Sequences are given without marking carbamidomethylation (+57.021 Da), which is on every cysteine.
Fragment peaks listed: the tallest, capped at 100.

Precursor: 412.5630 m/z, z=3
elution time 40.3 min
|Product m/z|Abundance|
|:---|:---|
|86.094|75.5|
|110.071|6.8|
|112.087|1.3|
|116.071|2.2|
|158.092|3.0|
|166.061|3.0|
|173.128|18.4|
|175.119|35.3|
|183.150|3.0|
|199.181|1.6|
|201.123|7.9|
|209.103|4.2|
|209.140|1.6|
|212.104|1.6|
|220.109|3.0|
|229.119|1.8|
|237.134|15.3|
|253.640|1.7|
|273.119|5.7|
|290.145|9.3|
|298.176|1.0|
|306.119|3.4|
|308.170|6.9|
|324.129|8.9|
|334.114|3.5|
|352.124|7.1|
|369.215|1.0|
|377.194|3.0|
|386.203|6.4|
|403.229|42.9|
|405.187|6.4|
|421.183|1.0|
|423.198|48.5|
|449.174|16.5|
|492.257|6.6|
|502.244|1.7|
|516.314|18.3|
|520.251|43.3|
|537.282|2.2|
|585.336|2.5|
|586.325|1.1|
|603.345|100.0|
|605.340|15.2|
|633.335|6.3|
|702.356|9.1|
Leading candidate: VHADPISIIDR
Estimated confidence: 99%
Molecular formula: C54H90N16O17
Precursor mass error: +0.1 ppm
Share of listed intensity explained: 91%
Cleavages seen: 9 of 10
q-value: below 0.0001
From protein: Sec39 domain-containing protein (SMACR_04042, A0A8S8ZZ44)
Species: Sordaria macrospora
Stretches of unproven order: V1-H2
Peak assignments: 175.119 [y1]; 290.145 [y2]; 403.229 [y3]; 516.314 [y4]; 603.345 [y5]; 237.134 [b2]; 308.170 [b3]; 423.198 [b4]; 212.104 [b4^2]; 520.251 [b5]; 633.335 [b6]; 158.092 [y1-NH3]; 273.119 [y2-NH3]; 386.203 [y3-NH3]; 585.336 [y5-H2O]; 405.187 [b4-H2O]; 502.244 [b5-H2O]; 702.356 [b7-H2O]; 209.140 [a2]; 492.257 [a5]; 605.340 [a6]; 173.128 [int. IS-CO]; 201.123 [int. IS]; 209.103 [int. HA]; 229.119 [int. ID]; 298.176 [int. PIS]; 324.129 [int. HAD]; 421.183 [int. HADP]; 86.094 [imm L/I]; 110.071 [imm H]; 112.087 [imm R-NH3]

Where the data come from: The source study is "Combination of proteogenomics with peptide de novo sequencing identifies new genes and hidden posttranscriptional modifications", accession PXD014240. The sample comes from Sordaria macrospora. Sample conditions: strain: R19027 (wild type); genotype: wild type; genome: PRJNA391581; material: mycelium; time: 7 days; medium: BMM liquid medium; method: trypsin digestion, pH 8. The enzyme used for digestion was trypsin.